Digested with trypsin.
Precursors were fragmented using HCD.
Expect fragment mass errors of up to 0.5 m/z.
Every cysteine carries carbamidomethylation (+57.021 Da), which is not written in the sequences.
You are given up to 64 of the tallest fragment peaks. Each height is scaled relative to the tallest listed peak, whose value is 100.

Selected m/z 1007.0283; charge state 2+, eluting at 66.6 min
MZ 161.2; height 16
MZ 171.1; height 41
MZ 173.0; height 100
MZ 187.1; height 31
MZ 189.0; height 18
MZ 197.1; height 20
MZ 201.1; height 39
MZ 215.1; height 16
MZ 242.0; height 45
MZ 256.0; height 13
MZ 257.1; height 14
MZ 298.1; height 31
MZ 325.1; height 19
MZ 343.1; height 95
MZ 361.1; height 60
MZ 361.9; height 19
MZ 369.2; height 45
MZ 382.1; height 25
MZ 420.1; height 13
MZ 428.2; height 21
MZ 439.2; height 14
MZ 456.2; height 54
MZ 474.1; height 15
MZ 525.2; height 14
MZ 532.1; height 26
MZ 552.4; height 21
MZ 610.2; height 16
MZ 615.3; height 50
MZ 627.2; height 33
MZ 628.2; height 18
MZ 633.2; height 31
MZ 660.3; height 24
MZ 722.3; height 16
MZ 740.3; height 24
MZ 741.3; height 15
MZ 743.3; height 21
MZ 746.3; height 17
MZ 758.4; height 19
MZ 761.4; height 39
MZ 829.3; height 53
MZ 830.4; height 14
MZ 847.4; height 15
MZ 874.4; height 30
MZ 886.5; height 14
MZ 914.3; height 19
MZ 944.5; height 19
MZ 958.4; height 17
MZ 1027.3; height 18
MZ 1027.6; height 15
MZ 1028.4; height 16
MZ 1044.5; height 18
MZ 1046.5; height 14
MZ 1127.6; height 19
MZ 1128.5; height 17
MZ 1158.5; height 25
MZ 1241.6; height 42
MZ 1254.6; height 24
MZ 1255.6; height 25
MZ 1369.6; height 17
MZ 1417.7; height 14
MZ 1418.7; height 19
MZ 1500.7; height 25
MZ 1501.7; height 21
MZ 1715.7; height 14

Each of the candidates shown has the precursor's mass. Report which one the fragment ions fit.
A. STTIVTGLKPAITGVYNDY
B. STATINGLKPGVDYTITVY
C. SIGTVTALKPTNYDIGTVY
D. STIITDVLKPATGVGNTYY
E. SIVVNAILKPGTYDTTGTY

Result: B, STATINGLKPGVDYTITVY.

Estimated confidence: firm, 99%
Identified fragments:
161.2	a2
171.1	b2-H2O
189.0	b2
242.0	b3-H2O
343.1	b4-H2O
361.1	b4
361.9	b4 isotope
382.1	y3
456.2	b5-H2O
474.1	b5
627.2	b7-H2O
740.3	b8-H2O
758.4	b8
761.4	y14-H2O^2+
874.4	y7
886.5	b9
1127.6	y10
1128.5	y10 isotope
1254.6	b13
1255.6	y11
1417.7	b14
1500.7	b15-H2O